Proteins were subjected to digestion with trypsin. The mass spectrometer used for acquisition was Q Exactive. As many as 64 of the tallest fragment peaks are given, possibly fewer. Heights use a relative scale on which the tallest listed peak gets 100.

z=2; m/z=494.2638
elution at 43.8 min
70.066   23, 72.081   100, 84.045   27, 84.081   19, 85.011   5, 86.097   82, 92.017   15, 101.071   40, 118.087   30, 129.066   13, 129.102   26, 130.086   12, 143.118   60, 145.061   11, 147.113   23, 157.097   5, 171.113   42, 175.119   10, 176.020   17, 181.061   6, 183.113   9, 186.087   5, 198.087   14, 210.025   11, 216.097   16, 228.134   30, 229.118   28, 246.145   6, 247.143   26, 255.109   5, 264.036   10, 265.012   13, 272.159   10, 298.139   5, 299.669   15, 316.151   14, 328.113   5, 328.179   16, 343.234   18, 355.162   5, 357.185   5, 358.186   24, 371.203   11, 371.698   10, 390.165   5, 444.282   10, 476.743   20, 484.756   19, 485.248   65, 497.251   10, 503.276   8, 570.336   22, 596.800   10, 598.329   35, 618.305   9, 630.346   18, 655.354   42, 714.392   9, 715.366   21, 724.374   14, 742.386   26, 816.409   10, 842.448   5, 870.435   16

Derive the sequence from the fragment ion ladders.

The precursor sits at m/z 494.2638 with charge 2+, so the neutral mass is 986.513 Da.

y ions: C-terminus first, starting mass water plus a proton (19.018):
y1 118.087: +99.069 = V
y2 246.145: +128.058 = Q
y? 503.276: +257.131 = a gap that may be A + W, or E + K, or R + T (this step gives no order)
MH+ exceeds the last y ion by 484.24, corresponding to residues left unassigned

In the b series, reading runs from the N-terminus and begins at a proton (1.007):
b? 357.185: +356.178 = residues left unassigned
b? 485.248: +128.063 = Q
b? 598.329: +113.081 = L/I
b? 655.354: +57.025 = G
b? 742.386: +87.032 = S
b? 870.435: +128.049 = Q
Remainder from the last b ion to MH+ minus water: 99.07 = V

Combined: [gap 356.178]QLGSQV. These steps give only the mass of each gap. L is written for L/I.

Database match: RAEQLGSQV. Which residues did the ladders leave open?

Gap 356.178 -> RAE (356.181)
The peptide's calculated mass is 986.515 Da.

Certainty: 99%
Explained peaks: immonium V (72.08), immonium L/I (86.10), b4+ (485.25), internal LG-CO (143.12), b6+ (655.35), internal LG (171.11), immonium Q (101.07), b5+ (598.33), y1+ (118.09), y2-H2O+ (228.13), y2-NH3+ (229.12), immonium E-H2O (84.05), b7+ (742.39), a5+ (570.34), internal SQ (216.10), b8+ (870.44), b6++ (328.18), b5++ (299.67), b7-H2O+ (724.37), internal SQ-H2O (198.09), y3-NH3+ (316.15), internal GS (145.06), b7++ (371.70), a7+ (714.39), y5+ (503.28), y2+ (246.15), a8+ (842.45), b3+ (357.19)